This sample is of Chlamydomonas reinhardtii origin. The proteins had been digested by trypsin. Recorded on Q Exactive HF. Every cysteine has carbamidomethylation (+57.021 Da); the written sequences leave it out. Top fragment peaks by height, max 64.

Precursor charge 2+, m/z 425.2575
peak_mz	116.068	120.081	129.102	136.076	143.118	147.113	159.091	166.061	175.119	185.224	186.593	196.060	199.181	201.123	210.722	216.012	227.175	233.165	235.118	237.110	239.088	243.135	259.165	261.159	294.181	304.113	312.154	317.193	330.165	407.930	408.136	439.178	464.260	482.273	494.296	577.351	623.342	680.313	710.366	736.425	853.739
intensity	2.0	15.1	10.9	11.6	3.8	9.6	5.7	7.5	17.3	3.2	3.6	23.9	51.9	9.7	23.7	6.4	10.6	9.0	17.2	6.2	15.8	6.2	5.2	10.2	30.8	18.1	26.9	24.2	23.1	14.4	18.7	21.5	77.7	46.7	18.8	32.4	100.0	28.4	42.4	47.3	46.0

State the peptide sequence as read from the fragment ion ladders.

With m/z 425.2575 and charge 2+, the precursor has a neutral mass of 848.500 Da.

The y series is read from the C-terminus and starts from water plus a proton (19.018):
y1 147.113: +128.095 = K
y2 294.181: +147.068 = F
y4 494.296: +200.115 = a gap that fits L/I + S, or T + V (order open)
y5 623.342: +129.046 = E
y6 736.425: +113.083 = L/I
Last y -> MH+ (whole peptide): 113.08 = L/I

So far the sequence reads LLE<200.115>FK, with masses in place of the unread parts. Mass does not tell L from I, so L stands for either.

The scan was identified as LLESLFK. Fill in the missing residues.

The gap of 200.115 is SL, calculated 200.116.
Total: 848.501 Da calculated, 848.500 Da from the precursor.

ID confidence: confident, 98%
Annotation:
y1	147.11
y2	294.18
y4	494.30
y5	623.34
y6	736.43
b2	227.18
y1-H2O	129.10
a2	199.18
int LES-H2O	312.15
int LES	330.17
imm(F)	120.08